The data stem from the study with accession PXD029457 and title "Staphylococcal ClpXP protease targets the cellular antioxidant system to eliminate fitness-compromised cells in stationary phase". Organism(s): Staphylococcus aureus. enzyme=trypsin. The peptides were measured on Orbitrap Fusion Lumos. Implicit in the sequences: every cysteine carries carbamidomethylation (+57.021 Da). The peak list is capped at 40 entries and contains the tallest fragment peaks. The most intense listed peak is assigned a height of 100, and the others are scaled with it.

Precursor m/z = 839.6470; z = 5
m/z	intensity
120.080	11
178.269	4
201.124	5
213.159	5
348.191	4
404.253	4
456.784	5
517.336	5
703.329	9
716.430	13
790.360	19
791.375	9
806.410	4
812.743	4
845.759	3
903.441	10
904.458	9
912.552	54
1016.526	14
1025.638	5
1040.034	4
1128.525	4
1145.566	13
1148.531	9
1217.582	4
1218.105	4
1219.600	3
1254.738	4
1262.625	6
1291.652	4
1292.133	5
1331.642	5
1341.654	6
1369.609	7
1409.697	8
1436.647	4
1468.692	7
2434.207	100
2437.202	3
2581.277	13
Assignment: QPIIITGHEINSFHLHQELEDFVNQTQIPVAQLSLGK
Certainty: 60%
Could also be: none
Measured neutral mass: 4193.199 Da
Peak labels: 120.080 = F immonium; 201.124 = internal-LS; 404.253 = y4; 456.784 = y9(2+); 517.336 = y5; 716.430 = y7; 912.552 = y9; 1025.638 = y10; 1218.105 = b21-17(2+); 1254.738 = y12; 1291.652 = b22-17(2+); 2434.207 = b21-18; 2581.277 = b22-18